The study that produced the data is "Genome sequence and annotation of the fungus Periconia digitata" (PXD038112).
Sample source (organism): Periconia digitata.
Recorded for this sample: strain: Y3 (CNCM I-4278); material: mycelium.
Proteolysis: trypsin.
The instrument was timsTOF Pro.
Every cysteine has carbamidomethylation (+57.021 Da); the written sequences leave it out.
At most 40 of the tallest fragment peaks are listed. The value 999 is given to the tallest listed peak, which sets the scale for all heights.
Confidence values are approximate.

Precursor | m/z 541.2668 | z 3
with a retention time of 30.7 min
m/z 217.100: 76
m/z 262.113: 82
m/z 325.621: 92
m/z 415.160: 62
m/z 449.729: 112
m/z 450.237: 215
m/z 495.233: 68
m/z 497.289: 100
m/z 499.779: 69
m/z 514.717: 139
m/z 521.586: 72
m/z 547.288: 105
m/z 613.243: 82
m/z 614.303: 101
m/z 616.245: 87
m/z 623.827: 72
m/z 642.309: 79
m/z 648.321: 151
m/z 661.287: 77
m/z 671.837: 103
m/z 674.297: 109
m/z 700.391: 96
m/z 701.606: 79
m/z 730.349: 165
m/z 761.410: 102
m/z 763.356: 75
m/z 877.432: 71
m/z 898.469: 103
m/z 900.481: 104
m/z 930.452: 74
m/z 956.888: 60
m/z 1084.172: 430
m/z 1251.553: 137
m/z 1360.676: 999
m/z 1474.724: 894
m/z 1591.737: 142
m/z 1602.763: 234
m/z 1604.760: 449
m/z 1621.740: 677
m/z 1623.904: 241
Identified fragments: 547.288 [y5], 648.321 [y6], 761.410 [y7], 898.469 [y8], 1360.676 [y12], 1474.724 [y13], 262.113 [b2], 671.837 [y12-H2O(2+)]
Best match: FNDTFVHITDLSGR
Estimated confidence: 0.85
PTMs: none; Molecular formula: C72H108N20O23; Precursor mass error: -6.8 ppm; Bonds covered: 6 of 13; From protein: 40S ribosomal protein S14 (PDIGIT_LOCUS13652, A0A9W4XW87); Taxon: Periconia digitata; Cleavage: one end was not made by the enzyme